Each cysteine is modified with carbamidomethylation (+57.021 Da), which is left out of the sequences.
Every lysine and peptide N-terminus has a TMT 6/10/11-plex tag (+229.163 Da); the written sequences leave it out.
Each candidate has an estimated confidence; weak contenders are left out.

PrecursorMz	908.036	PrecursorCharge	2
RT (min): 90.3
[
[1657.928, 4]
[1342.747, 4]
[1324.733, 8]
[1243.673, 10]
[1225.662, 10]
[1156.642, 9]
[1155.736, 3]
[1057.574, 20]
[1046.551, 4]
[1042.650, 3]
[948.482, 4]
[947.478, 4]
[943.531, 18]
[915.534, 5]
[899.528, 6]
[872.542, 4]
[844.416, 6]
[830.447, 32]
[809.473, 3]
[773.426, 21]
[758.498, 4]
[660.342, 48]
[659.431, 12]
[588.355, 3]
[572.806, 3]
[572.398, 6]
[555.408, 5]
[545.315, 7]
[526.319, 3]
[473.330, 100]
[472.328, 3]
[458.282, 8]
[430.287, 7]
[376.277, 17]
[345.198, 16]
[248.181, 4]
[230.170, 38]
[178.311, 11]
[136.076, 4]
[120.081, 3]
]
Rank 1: DLSDLGINVSVPK 99%
Formula: C75[13C]8H141N17[15N]2O25; Calculated mass: 1814.0555 Da; Share of listed intensity explained: 87%; Bonds covered: 12 of 12; Observed mass: 1814.057 Da
Annotation:
473.330,y2
660.342,b4
230.170,cleaved tag
830.447,b6
773.426,b5
1057.574,b8
943.531,b7
376.277,y1
345.198,b1
659.431,y4
1243.673,b10
1225.662,b10-18
1156.642,b9
458.282,b2
1324.733,b11-18
545.315,b3
430.287,a2
899.528,precursor-17^2+
572.398,y3
915.534,a7
872.542,y6
1342.747,b11
758.498,y5
1042.650,y8
1155.736,y9

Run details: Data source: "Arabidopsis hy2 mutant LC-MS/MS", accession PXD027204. Derived from Arabidopsis thaliana. Sample conditions: strain: Col-4; material: seedlings; genotype: wild type; medium: half-strength Murashige and Skoog, 1% sucrose, agar; fraction: 5. The enzyme used for digestion was trypsin. MS instrument: Orbitrap Fusion Lumos | fragmentation: HCD.